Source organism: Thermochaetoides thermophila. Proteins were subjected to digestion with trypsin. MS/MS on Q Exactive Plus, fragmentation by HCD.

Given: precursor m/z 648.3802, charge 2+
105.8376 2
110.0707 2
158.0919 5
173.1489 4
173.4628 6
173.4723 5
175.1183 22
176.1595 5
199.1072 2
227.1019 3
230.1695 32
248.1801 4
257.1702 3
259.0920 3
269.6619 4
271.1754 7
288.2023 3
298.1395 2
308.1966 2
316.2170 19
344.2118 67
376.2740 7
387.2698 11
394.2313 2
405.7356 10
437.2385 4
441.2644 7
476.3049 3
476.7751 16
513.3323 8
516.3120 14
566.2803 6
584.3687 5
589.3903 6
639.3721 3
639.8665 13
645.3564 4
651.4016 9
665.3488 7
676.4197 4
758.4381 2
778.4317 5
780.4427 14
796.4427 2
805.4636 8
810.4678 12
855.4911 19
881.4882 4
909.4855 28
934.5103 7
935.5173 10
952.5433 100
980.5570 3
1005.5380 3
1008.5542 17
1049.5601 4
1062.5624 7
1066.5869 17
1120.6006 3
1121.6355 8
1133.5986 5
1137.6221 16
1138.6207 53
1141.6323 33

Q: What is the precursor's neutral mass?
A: By the relation M = (m/z − 1.00728) × 2, M is 1294.746 Da.

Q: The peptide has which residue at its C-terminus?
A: R, that is, arginine.

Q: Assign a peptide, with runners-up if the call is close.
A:
- (+229.16)-NPPIEEVIR (99%)

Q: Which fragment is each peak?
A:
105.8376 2 ?
110.0707 2 ?
158.0919 5 y1-17
173.1489 4 ?
173.4628 6 ?
173.4723 5 ?
175.1183 22 y1
176.1595 5 ?
199.1072 2 ?
227.1019 3 ?
230.1695 32 cleaved tag
248.1801 4 ?
257.1702 3 ?
259.0920 3 internal EE
269.6619 4 ?
271.1754 7 y2-17
288.2023 3 y2
298.1395 2 ?
308.1966 2 internal PPI
316.2170 19 a1
344.2118 67 b1
376.2740 7 ?
387.2698 11 y3
394.2313 2 ?
405.7356 10 ?
437.2385 4 internal PPIE
441.2644 7 b2
476.3049 3 ?
476.7751 16 y8^2+
513.3323 8 ?
516.3120 14 y4
566.2803 6 internal PPIEE
584.3687 5 ?
589.3903 6 ?
639.3721 3 parent-18^2+
639.8665 13 parent-17^2+
645.3564 4 y5
651.4016 9 b4
665.3488 7 internal PPIEEV
676.4197 4 ?
758.4381 2 y6
778.4317 5 ?
780.4427 14 b5
796.4427 2 ?
805.4636 8 ?
810.4678 12 ?
855.4911 19 y7
881.4882 4 a6
909.4855 28 b6
934.5103 7 ?
935.5173 10 y8-17
952.5433 100 y8
980.5570 3 a7
1005.5380 3 ?
1008.5542 17 b7
1049.5601 4 ?
1062.5624 7 ?
1066.5869 17 ?
1120.6006 3 ?
1121.6355 8 b8
1133.5986 5 ?
1137.6221 16 ?
1138.6207 53 ?
1141.6323 33 ?
Probably co-isolated: (+229.16)-FVLSEEAGAPEAHK(+229.16) [z=3] - 376.2740 = y1 | 476.3049 = b2 | 513.3323 = y2 | 584.3687 = y3 | 589.3903 = b3 | 676.4197 = b4 | 805.4636 = b5 | 810.4678 = y5 | 934.5103 = b6 | 1005.5380 = b7 | 1062.5624 = b8 | 1133.5986 = b9